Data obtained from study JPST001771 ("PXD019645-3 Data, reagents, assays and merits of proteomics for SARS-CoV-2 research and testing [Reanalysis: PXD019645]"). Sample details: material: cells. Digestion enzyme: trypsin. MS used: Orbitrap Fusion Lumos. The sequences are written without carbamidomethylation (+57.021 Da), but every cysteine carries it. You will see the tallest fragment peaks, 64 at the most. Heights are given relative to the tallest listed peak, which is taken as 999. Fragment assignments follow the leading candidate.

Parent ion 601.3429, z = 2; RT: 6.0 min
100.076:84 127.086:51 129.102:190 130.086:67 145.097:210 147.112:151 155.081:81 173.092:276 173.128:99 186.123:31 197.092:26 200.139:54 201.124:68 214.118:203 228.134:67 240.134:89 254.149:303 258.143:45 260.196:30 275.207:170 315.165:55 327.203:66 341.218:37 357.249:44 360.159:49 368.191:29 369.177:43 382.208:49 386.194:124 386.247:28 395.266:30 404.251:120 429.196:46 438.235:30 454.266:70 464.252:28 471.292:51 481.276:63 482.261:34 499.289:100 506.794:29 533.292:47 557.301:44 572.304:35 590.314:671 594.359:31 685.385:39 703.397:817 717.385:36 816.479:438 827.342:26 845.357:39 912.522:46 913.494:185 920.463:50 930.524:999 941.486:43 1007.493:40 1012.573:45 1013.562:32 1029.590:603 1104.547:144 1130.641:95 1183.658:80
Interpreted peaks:
* 147.112 = y1 +K
* 275.207 = y2 +K
* 404.251 = y3 +E
* 533.292 = y4 +E
* 590.314 = y5 +G
* 703.397 = y6 +L
* 816.479 = y7 +L
* 930.524 = y8 +N
* 1029.590 = y9 +V
* 1130.641 = y10 +T
* 173.092 = b2 +AT
* 499.289 = b5 +VNL
* 129.102 = y1-H2O
* 130.086 = y1-NH3
* 572.304 = y5-H2O
* 685.385 = y6-H2O
* 912.522 = y8-H2O
* 913.494 = y8-NH3
* 1012.573 = y9-NH3
* 155.081 = b2-H2O
* 254.149 = b3-H2O
* 368.191 = b4-H2O
* 369.177 = b4-NH3
* 481.276 = b5-H2O
* 482.261 = b5-NH3
* 594.359 = b6-H2O
* 145.097 = a2
* 471.292 = a5
* 173.128 = internal TV-CO
* 186.123 = internal VN-CO
* 200.139 = internal NL-CO
* 201.124 = internal TV
* 214.118 = internal VN
* 228.134 = internal NL
* 240.134 = internal EK-H2O
* 258.143 = internal EK
* 315.165 = internal TVN
* 327.203 = internal VNL
* 341.218 = internal NLL
* 429.196 = internal LGEE
Hits:
* ATVNLLGEEKK	confident
Mods: none | Formula: C52H92N14O18 | Calculated mass: 1200.6714 Da | Explained intensity: 85% | Cleavages seen: 10 of 10 | Residues whose order the peaks leave open: none